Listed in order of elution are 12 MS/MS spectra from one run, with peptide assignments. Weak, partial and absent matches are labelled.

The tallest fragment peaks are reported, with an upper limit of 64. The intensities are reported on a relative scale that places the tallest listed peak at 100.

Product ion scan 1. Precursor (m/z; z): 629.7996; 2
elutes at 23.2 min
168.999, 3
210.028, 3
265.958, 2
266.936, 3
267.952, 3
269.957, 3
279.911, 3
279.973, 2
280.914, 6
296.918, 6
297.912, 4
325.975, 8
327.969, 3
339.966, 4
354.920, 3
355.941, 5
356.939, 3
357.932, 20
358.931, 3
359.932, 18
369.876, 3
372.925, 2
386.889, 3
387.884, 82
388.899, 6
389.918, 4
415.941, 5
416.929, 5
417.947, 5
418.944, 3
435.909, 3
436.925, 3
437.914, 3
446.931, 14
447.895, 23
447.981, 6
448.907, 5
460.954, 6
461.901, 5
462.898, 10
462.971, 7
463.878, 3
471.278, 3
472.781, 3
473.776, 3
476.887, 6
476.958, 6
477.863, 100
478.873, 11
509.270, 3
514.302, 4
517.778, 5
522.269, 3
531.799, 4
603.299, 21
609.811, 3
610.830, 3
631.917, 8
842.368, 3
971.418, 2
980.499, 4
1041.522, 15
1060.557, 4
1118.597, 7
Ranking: unidentified

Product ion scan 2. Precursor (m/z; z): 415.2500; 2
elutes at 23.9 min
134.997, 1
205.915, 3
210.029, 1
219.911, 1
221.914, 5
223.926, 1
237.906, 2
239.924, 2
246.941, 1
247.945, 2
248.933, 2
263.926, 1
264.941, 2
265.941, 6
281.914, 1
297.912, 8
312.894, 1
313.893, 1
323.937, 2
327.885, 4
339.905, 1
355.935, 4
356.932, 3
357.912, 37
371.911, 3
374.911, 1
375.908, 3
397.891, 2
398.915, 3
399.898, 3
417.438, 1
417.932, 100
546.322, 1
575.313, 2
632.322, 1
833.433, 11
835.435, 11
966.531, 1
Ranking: not identified

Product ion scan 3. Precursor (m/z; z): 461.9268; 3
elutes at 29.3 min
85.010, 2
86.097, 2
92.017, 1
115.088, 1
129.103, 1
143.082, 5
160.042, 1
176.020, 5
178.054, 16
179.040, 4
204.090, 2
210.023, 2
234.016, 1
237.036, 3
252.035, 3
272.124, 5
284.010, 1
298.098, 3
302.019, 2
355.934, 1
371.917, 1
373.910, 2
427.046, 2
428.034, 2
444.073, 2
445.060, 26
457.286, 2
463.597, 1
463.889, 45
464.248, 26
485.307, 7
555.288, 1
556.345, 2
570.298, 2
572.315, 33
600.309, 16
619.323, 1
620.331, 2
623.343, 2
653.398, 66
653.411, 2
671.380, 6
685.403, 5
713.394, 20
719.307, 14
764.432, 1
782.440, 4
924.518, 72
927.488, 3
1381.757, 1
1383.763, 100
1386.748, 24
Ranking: no confident match

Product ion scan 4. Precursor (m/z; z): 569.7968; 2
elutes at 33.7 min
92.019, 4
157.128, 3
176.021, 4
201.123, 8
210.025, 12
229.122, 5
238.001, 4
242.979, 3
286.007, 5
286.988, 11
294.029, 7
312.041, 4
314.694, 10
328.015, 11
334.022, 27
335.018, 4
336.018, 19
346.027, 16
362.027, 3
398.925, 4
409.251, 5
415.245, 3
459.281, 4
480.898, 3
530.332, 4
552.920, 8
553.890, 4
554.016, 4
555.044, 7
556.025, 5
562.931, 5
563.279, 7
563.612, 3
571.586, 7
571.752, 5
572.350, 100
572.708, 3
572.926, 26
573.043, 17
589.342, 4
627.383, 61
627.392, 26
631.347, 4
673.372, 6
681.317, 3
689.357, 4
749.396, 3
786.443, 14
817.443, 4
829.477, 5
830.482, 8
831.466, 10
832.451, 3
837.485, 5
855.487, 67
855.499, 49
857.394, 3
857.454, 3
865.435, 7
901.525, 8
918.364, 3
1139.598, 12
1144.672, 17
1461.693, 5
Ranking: no confident match

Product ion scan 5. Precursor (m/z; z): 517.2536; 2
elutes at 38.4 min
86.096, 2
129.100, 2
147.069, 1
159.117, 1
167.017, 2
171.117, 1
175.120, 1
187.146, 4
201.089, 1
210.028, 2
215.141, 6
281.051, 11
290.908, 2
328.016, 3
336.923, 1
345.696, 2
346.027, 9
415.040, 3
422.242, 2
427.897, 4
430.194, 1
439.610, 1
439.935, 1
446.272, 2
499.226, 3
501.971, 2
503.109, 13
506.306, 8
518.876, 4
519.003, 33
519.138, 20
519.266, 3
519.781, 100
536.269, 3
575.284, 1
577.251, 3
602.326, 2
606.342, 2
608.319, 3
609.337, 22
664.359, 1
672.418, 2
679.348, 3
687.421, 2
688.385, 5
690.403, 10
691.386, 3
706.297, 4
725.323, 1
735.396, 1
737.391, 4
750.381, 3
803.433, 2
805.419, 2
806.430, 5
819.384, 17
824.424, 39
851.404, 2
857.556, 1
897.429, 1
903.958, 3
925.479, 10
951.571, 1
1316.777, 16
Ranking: no peptide assigned

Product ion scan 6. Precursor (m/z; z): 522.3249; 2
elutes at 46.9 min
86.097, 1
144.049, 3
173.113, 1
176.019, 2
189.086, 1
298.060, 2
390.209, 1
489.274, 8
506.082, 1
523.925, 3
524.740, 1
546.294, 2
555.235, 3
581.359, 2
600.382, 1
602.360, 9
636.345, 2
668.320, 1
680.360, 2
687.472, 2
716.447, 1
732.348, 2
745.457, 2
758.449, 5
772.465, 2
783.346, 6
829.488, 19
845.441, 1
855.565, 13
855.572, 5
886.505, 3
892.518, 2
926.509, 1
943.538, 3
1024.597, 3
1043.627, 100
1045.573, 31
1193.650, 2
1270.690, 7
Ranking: no confident match
Seems to contain ions of: VNGGLLVQSR (2+, m/z 521.80): 390.209 = y3 | 602.360 = y5 | 772.465 = y7 | 829.488 = y8 | 943.538 = y9

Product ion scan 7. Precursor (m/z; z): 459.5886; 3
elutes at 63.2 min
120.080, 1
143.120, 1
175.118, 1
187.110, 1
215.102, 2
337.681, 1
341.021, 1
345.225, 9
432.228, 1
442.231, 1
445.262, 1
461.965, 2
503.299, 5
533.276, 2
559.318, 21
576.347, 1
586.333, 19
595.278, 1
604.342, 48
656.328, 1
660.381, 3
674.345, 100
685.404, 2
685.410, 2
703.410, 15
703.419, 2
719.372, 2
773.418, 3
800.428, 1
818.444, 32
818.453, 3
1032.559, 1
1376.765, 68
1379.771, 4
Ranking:
#1 IM[Oxidation]AKVESVSLQR (30%)
#2 LVADQFVIATGSR (15%)
#3 none of these (55%)
The evidence is split between these peptides.
Fragment assignments under the best match: 175.118 = y1 | 503.299 = y4 | 559.318 = b5 | 800.428 = y7-H2O | 818.444 = y7 | 1376.765 = precursor

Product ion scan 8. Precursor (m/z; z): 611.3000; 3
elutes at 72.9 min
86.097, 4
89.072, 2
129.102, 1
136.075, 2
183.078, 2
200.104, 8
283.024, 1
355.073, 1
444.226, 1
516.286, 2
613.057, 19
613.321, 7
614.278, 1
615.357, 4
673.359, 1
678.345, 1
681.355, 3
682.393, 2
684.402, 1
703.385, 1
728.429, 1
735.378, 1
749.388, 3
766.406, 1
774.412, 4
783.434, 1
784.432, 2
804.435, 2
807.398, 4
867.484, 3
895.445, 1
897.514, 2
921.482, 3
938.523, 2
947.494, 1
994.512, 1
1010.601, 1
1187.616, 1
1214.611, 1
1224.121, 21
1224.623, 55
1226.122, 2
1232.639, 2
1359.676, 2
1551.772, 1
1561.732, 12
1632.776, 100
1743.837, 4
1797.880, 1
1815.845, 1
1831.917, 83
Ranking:
#1 AQASDQGYVETFFGRR (60%)
#2 none of these (40%)
Fragment assignments: 136.075 = Y immonium | 183.078 = b2-NH3 | 200.104 = b2 | 766.406 = y6-NH3 | 783.434 = y6 | 895.445 = y7-NH3 | 994.512 = y8-NH3 | 1214.611 = y10-NH3 | 1359.676 = y11 | 1561.732 = y13 | 1632.776 = y14 | 1743.837 = y15-NH3

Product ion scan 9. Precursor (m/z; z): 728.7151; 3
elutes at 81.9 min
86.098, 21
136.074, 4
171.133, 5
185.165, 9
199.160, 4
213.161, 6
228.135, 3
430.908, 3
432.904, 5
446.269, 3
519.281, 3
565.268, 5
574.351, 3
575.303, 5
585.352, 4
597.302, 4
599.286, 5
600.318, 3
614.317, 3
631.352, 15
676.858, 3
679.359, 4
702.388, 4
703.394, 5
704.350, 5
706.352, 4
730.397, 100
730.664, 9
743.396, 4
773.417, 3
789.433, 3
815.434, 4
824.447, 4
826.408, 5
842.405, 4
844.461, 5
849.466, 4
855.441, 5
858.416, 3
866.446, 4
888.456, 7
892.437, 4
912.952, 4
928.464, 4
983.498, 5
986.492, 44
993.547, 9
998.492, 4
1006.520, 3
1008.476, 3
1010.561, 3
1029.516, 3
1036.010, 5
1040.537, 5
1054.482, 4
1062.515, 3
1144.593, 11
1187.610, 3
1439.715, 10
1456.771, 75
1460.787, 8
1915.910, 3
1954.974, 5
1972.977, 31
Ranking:
#1 LVGNDNSLNIGDEIARLQDK (35%)
#2 none of these (65%)
Fragment assignments: 86.098 = L/I immonium | 185.165 = a2 | 213.161 = b2 | 892.437 = y16-NH3++ | 986.492 = y18++ | 1036.010 = y19++ | 1040.537 = b10 | 1144.593 = y10 | 1954.974 = y18-NH3

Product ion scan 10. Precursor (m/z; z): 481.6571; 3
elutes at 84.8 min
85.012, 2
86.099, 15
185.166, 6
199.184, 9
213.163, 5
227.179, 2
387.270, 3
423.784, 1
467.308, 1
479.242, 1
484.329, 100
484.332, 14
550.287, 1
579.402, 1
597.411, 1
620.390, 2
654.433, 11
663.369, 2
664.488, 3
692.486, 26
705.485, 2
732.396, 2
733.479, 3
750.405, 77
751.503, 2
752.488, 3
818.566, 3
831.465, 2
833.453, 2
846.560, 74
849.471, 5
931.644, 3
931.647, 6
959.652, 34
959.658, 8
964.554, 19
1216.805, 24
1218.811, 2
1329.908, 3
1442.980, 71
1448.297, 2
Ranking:
#1 LVIRPLPGLPVIR (70%)
#2 LIVRPLPGLPVIR (20%)
The evidence is split between these peptides.
Fragment assignments under the best match: 86.099 = L/I immonium | 185.166 = a2 | 213.163 = b2 | 387.270 = y3 | 423.784 = b8++ | 484.329 = y4 | 579.402 = b5 | 597.411 = y5 | 654.433 = y6 | 664.488 = a6 | 692.486 = b6 | 818.566 = a8 | 846.560 = b8 | 931.647 = a9 | 959.652 = b9

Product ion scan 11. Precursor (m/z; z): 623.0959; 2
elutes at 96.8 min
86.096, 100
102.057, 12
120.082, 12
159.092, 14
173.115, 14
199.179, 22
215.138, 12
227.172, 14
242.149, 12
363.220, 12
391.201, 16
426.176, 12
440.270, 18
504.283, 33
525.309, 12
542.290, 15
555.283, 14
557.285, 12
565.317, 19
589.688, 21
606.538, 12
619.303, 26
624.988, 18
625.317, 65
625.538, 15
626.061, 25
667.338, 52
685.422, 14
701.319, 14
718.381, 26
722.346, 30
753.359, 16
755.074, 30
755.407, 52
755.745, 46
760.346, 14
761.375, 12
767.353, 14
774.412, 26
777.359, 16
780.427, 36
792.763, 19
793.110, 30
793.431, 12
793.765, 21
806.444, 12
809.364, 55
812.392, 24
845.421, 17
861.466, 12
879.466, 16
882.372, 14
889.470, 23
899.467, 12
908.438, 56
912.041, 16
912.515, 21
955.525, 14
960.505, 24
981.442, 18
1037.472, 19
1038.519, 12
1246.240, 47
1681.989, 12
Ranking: unassigned

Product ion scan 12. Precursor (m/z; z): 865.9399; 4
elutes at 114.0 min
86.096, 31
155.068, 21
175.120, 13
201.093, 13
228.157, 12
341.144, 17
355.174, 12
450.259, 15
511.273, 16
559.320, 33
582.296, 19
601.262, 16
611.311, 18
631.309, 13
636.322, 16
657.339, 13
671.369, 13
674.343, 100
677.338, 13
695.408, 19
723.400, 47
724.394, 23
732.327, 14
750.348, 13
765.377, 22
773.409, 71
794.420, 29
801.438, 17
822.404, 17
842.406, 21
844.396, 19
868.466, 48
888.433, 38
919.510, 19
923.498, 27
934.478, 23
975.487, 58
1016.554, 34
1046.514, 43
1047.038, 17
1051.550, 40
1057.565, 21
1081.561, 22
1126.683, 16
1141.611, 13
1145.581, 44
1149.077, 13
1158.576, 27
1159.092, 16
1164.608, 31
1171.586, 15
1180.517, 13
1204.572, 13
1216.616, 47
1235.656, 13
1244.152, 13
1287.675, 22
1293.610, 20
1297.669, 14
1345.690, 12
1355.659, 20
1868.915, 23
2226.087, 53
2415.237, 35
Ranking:
#1 LGLPHDVAEQLAEQTALGAAKMAVGSEVDAAELR (60%)
#2 none of these (40%)
Fragment assignments: 86.096 = L/I immonium | 175.120 = y1 | 559.320 = y5 | 674.343 = y6 | 765.377 = y15-NH3++ | 773.409 = y7 | 1046.514 = y10 | 1057.565 = b21++ | 1145.581 = y11 | 1216.616 = y12 | 2415.237 = b24

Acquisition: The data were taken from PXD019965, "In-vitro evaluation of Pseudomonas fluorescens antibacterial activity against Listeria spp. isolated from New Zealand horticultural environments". Species sampled: Pseudomonas fluorescens. Cultures grown 24 h in BHI broth, pelleted; whole-cell lysates urea-denatured, cysteines alkylated with iodoacetamide, trypsin digested; nanoLC-MS/MS on TripleTOF 6600 with information-dependent acquisition, ProteinPilot search against UniProt P. fluorescens. Sample details: material: cells; medium: BHI broth; time: 24 h growth; extract: whole-cell lysate, tryptic digest. The protease here was trypsin. Instrument for these spectra: TripleTOF 6600.